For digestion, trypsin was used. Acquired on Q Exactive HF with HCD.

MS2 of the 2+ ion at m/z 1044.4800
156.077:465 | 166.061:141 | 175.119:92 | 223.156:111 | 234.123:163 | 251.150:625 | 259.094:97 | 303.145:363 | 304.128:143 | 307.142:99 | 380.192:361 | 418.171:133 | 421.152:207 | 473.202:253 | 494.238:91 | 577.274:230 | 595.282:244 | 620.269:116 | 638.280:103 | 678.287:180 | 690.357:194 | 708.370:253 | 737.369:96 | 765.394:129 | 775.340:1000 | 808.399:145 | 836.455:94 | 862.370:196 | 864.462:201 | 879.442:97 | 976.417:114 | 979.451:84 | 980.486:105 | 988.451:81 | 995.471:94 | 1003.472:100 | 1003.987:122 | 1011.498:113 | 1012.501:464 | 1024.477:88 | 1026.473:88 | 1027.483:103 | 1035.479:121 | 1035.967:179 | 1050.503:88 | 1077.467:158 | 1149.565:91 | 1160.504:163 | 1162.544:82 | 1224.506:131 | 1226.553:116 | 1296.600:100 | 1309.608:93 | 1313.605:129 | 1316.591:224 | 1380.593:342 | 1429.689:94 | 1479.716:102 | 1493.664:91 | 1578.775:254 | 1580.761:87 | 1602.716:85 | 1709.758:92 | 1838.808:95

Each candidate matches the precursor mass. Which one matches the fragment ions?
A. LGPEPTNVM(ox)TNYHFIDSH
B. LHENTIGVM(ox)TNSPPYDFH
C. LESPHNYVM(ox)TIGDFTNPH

Best fit: B

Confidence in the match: secure
Assignments:
y1+ 156.077
y2+ 303.145
y3+ 418.171
y5+ 678.287
y6+ 775.340
y7+ 862.370
y8+ 976.417
y9+ 1077.467
y10+ 1224.506
y12+ 1380.593
y13+ 1493.664
b2+ 251.150
b3+ 380.192
b4+ 494.238
b5+ 595.282
b6+ 708.370
b7+ 765.394
b8+ 864.462
b9+ 1011.498
b12+ 1313.605
y10-CH4SO+ 1160.504
y12-CH4SO+ 1316.591
b5-H2O+ 577.274
b6-H2O+ 690.357
b12-NH3+ 1296.600
a2+ 223.156
precursor-H2O++ 1035.479
precursor-NH3++ 1035.967
int(PPYD) 473.202
int(PPYDF) 620.269